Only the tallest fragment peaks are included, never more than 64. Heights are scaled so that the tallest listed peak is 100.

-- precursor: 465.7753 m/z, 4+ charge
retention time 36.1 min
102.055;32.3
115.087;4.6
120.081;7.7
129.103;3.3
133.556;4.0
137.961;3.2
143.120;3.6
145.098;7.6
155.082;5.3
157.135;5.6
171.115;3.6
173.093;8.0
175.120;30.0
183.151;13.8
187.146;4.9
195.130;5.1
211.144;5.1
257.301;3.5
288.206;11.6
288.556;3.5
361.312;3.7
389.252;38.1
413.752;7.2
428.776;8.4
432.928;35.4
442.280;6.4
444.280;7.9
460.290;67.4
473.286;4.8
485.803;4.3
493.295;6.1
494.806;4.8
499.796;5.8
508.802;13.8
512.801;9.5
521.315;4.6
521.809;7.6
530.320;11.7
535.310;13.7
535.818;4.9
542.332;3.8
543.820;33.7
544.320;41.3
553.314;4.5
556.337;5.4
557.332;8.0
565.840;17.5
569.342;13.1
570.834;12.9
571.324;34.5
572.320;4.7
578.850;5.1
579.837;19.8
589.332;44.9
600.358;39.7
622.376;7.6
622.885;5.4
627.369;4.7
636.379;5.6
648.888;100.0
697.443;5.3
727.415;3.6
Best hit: AIRIDKFTAAALEATLR [confident, 99%]
Elemental formula: C83H142N24O24
Theoretical neutral mass: 1859.0629 Da
Intensity explained: 53%
Protein: L-seryl-tRNA(Sec) selenium transferase (selA, A0A1M6J5Z7)
Protein positions: 326-342
Identified fragments: 102.055 is immonium E | 120.081 is immonium F | 145.098 is int. TA-CO | 155.082 is int. TA-H2O | 157.135 is a2 | 173.093 is int. TA | 175.120 is y1 | 195.130 is y3++ | 288.206 is y2 | 389.252 is y3 | 413.752 is b7-H2O++ | 442.280 is y4-H2O | 460.290 is y4 | 473.286 is b8++ | 499.796 is b9-H2O++ | 508.802 is b9++ | 535.310 is b10-H2O++ | 544.320 is b10++ | 569.342 is b5 | 570.834 is b11-H2O++ | 571.324 is y5-H2O | 579.837 is b11++ | 589.332 is y5 | 627.369 is b12-H2O++ | 636.379 is b12++ | 697.443 is b6 | 727.415 is b14-H2O++

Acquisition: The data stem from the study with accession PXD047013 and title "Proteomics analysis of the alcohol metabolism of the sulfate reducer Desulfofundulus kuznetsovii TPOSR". Species of origin: Desulfofundulus sp. TPOSR. Experimental condition: strain: TPOSR (DSM 110707); genome: GCF_011393055.1; material: cells; treatment: lactate (20 mM) as electron donor; time: mid-exponential phase. The enzyme used for digestion was trypsin. Setup: Orbitrap Exploris 480, HCD.